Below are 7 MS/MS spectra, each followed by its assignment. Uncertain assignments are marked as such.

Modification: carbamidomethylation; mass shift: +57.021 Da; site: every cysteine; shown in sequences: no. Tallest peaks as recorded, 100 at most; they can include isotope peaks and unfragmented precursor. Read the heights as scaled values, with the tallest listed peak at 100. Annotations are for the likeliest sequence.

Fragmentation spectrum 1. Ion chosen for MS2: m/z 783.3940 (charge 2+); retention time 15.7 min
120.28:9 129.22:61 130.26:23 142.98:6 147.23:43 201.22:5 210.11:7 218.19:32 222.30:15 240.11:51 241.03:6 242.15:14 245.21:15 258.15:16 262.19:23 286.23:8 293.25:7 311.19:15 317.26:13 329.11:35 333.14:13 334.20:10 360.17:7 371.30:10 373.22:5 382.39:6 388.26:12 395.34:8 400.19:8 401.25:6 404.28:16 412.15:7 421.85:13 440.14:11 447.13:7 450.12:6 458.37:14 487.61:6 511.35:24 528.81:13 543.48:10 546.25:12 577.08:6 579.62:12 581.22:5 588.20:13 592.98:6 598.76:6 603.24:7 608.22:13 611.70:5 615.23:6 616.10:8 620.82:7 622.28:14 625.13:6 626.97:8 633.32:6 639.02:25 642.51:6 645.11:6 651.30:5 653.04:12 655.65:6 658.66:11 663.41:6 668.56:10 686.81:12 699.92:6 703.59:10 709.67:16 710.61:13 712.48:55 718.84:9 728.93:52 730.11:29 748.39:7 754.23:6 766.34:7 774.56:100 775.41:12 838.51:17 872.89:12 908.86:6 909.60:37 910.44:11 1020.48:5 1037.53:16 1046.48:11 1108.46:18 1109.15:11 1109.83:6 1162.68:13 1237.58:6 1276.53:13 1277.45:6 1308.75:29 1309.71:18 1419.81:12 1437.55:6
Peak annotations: 147.23: y1, 218.19: y2, 317.26: y3, 388.26: y4, 546.25: y6, 838.51: y8, 909.60: y9, 1037.53: y10, 1108.46: y11, 1237.58: y12, 1308.75: y13, 718.84: y14++, 258.15: b2, 329.11: b3, 458.37: b4, 1419.81: b14, 129.22: y1-H2O, 201.22: y2-NH3, 371.30: y4-NH3, 240.11: b2-H2O, 311.19: b3-H2O, 440.14: b4-H2O, 511.35: b5-H2O, 774.56: prec-H2O++, 910.44: y9 iso1, 1309.71: y13 iso1
Peptide call: EKAEAQAQ(+0.98)YSAAVAK, fairly high
Molecular formula: C67H108N18O25
Precursor mass error: +0.1 ppm
Share of listed intensity explained: 44%
Cleavages seen: 12 of 14

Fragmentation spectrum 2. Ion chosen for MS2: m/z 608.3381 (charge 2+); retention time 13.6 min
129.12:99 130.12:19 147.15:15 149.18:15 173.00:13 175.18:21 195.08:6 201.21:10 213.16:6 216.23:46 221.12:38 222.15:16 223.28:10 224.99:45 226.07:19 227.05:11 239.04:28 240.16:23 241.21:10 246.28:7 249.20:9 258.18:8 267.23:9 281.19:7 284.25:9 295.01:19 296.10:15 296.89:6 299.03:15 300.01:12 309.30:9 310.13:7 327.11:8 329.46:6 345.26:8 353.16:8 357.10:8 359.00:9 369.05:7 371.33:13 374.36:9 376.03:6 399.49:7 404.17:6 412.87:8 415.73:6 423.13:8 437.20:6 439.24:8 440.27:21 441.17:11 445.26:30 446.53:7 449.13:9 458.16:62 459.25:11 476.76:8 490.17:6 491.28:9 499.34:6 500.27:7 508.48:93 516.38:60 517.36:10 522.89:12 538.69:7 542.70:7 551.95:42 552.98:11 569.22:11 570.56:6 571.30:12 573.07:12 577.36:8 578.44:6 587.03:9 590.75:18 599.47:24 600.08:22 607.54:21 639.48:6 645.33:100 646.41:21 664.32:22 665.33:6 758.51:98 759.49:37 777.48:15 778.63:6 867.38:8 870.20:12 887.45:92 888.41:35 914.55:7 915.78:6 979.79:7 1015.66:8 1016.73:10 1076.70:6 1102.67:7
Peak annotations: 175.18: y1, 246.28: y2, 374.36: y3, 445.26: y4, 516.38: y5, 645.33: y6, 758.51: y7, 887.45: y8, 1015.66: y9, 508.48: y9++, 1102.67: y10, 551.95: y10++, 201.21: b2, 458.16: b4, 571.30: b5, 357.10: y3-NH3, 440.27: b4-H2O, 173.00: a2, 599.47: prec-H2O++, 459.25: b4 iso1, 517.36: y5 iso1, 646.41: y6 iso1, 759.49: y7 iso1, 888.41: y8 iso1
Peptide call: LSKELQ(+0.98)AAQAR, high
Molecular formula: C51H90N16O18
Precursor mass error: -0.2 ppm
Share of listed intensity explained: 46%
Cleavages seen: 10 of 10

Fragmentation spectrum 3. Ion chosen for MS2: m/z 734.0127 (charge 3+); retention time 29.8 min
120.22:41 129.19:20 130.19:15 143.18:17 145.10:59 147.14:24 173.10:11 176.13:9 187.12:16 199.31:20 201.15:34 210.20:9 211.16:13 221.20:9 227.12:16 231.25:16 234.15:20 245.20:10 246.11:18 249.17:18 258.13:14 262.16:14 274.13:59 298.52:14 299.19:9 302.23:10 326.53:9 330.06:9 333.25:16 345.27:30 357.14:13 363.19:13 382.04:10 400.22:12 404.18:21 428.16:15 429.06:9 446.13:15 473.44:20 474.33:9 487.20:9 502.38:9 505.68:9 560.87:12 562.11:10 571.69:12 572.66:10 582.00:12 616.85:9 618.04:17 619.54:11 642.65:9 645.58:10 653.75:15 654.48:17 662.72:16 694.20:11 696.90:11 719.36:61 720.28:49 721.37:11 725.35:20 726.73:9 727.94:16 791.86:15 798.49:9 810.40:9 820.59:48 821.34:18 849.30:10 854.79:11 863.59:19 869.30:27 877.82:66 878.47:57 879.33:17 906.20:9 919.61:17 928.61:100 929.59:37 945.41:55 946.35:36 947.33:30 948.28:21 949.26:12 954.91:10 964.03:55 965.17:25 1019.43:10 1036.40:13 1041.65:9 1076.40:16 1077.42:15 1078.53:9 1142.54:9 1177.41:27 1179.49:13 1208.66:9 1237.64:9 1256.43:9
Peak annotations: 147.14: y1, 234.15: y2, 363.19: y3, 719.36: y6, 945.41: y8, 791.86: y14++, 820.59: y15++, 877.82: y16++, 928.61: y17++, 964.03: y18++, 145.10: b2, 274.13: b3, 446.13: b5, 1142.54: b12, 571.69: b12++, 428.16: b5-H2O, 1237.64: b13-H2O, 246.11: a3 or y4++, 919.61: b18++ or y17-H2O++, 946.35: y8 iso1
Peptide call: SGEATDGARPQ(+0.98)ALPEPMQESK, low / SGEATDGARPQALPEPMQ(+0.98)ESK, low
Too few site-determining ions to place the modification firmly.

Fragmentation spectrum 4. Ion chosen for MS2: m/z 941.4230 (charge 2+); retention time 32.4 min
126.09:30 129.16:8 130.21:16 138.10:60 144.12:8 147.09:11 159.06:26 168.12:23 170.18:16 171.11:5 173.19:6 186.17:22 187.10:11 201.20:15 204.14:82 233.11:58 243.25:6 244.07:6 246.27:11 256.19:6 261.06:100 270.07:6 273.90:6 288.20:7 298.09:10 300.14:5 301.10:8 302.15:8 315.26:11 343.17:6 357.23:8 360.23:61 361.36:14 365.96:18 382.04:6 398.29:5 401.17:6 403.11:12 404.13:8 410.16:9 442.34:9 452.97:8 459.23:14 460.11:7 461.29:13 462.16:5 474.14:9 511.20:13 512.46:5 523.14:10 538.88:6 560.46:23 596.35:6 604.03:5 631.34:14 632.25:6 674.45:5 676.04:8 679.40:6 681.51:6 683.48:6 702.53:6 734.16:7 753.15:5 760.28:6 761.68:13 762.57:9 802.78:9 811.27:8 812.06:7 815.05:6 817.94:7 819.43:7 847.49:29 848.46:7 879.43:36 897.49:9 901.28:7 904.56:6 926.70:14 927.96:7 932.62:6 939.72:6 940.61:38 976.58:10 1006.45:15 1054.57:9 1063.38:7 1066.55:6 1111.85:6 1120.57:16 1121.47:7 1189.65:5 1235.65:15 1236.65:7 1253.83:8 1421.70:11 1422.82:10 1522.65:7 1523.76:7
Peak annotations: -
Peptide call: unknown

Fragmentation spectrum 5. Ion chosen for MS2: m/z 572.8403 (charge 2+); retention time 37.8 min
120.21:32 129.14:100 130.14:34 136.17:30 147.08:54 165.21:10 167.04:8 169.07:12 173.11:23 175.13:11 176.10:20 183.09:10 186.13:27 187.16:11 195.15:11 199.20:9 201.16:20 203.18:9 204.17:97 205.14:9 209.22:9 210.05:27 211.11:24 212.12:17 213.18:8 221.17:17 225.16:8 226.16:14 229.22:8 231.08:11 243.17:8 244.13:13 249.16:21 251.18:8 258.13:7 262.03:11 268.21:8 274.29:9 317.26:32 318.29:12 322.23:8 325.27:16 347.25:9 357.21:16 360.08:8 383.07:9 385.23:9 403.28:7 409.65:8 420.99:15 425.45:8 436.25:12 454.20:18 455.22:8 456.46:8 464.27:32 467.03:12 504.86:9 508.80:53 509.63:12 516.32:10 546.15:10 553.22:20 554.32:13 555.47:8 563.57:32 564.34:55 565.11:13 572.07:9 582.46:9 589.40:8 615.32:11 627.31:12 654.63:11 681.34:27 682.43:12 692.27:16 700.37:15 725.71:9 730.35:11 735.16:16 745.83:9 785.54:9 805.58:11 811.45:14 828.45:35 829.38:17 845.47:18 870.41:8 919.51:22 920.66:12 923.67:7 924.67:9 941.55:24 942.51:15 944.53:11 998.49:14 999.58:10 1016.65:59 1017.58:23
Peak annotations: 147.08: y1, 204.17: y2, 317.26: y3, 464.27: y4, 692.27: y6, 805.58: y7, 403.28: y7++, 919.51: y8, 1016.65: y9, 508.80: y9++, 226.16: b2, 681.34: b6, 828.45: b7, 941.55: b8, 998.49: b9, 129.14: y1-H2O, 186.13: y2-H2O, 209.22: b2-NH3, 322.23: b3-H2O, 436.25: b4-NH3, 811.45: b7-NH3, 923.67: b8-H2O, 120.21: immonium F, 682.43: b6 iso1, 829.38: b7 iso1, 920.66: y8 iso1, 942.51: b8 iso1, 1017.58: y9 iso1
Peptide call: KPNLQ(+0.98)VFLGK, high
Molecular formula: C54H89N13O14
Precursor mass error: +0.7 ppm
Share of listed intensity explained: 45%
Cleavages seen: 8 of 9

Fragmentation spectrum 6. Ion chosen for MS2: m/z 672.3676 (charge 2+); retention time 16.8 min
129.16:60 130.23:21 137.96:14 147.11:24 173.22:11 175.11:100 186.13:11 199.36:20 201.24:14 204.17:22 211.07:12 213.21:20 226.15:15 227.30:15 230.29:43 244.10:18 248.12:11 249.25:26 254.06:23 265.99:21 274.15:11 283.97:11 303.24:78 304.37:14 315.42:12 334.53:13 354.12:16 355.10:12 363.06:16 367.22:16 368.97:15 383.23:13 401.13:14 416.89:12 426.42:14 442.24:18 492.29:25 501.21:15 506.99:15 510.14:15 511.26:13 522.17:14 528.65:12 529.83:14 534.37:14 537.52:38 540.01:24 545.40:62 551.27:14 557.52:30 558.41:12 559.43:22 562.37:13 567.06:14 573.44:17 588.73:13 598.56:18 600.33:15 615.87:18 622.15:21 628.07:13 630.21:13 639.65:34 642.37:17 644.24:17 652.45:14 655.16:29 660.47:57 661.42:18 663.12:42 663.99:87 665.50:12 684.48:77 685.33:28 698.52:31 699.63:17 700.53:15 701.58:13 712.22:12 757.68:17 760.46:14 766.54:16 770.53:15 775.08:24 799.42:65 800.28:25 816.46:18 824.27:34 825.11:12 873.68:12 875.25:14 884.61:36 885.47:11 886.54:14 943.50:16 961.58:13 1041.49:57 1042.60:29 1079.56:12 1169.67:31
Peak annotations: 175.11: y1, 303.24: y2, 545.40: y4, 660.47: y5, 961.58: y8, 559.43: y9++, 615.87: y10++, 383.23: b3, 684.48: b6, 799.42: b7, 1041.49: b9, 1169.67: b10, 642.37: y5-H2O, 943.50: y8-H2O, 663.12: prec-H2O++, 661.42: y5 iso1, 685.33: b6 iso1, 800.28: b7 iso1, 1042.60: b9 iso1
Peptide call: LLRDADDLQ(+0.98)KR, high
Molecular formula: C56H98N18O20
Precursor mass error: +0.1 ppm
Share of listed intensity explained: 34%
Cleavages seen: 7 of 10

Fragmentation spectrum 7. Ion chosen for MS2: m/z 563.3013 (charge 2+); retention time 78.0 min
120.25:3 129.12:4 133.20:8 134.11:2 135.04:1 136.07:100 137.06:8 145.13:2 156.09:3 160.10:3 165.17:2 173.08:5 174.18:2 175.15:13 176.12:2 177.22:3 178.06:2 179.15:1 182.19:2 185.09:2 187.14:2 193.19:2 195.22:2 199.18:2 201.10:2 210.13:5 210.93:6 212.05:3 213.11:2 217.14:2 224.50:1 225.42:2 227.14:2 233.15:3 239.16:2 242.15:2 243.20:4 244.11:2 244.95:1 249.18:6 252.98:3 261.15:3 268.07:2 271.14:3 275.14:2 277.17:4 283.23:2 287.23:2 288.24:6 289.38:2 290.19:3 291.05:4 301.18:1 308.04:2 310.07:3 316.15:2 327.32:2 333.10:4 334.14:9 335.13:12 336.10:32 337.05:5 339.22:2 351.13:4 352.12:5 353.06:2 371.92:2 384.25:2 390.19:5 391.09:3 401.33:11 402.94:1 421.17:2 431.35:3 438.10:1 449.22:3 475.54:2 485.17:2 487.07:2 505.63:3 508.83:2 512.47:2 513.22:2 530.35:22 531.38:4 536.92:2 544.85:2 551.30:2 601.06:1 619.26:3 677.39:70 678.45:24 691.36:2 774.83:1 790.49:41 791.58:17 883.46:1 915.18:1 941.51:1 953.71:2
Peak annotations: 175.15: y1, 288.24: y2, 401.33: y3, 530.35: y4, 677.39: y5, 790.49: y6, 173.08: b2, 336.10: b3, 449.22: b4, 145.13: a2, 120.25: immonium F, 136.07: immonium Y, 531.38: y4 iso1, 678.45: y5 iso1, 791.58: y6 iso1
Peptide call: DGYLFQ(+0.98)LLR, high
Molecular formula: C53H80N12O15
Precursor mass error: +1.3 ppm
Share of listed intensity explained: 61%
Cleavages seen: 7 of 8

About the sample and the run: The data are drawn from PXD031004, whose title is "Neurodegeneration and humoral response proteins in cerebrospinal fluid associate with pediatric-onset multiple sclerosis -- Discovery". Sample from Homo sapiens. Proteins were cut into peptides with trypsin. Acquired on Orbitrap Fusion. Fragment m/z values are accurate only to about 0.5.